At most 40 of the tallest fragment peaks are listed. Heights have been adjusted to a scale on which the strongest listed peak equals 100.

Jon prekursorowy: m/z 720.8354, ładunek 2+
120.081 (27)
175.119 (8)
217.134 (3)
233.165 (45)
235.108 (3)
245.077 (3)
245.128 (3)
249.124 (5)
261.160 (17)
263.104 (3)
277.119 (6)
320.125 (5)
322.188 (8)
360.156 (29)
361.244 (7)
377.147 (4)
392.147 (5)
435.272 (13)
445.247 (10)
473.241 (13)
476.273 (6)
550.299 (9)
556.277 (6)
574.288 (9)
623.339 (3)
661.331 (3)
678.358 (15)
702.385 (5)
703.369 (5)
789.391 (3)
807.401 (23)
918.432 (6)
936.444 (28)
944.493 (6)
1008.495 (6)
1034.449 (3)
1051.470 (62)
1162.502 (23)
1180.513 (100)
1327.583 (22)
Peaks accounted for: 175.119 y_1+ +R, 322.188 y_2+ +F, 435.272 y_3+ +L, 550.299 y_4+ +D, 678.358 y_5+ +Q, 807.401 y_6+ +E, 936.444 y_7+ +E, 1051.470 y_8+ +D, 1180.513 y_9+ +E, 1327.583 y_10+ +F, 261.160 b_2+ +LF, 661.331 y_5-NH3+, 789.391 y_6-H2O+, 918.432 y_7-H2O+, 1034.449 y_8-NH3+, 1162.502 y_9-H2O+, 233.165 a_2+, 245.077 int ED, 249.124 int FE-CO, 277.119 int FE, 392.147 int FED, 120.081 imm F
Peptide matches:
1) LFEDEEQDLFR 0.99
Modified residues: none
Theoretical neutral mass: 1439.6569 Da
Measured neutral mass: 1439.656 Da
Stretches of unproven order: none

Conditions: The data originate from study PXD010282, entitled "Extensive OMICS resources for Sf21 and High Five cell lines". The study's record names Spodoptera frugiperda and Trichoplusia ni. Sample conditions: strain: High Five; material: cells; extract: tryptic peptides, high pH reversed-phase prefractionated; method: MaxQuant Andromeda peak list, HCD FTMS. Protease: trypsin. The software merged each recognised isotope cluster into one peak at charge 1.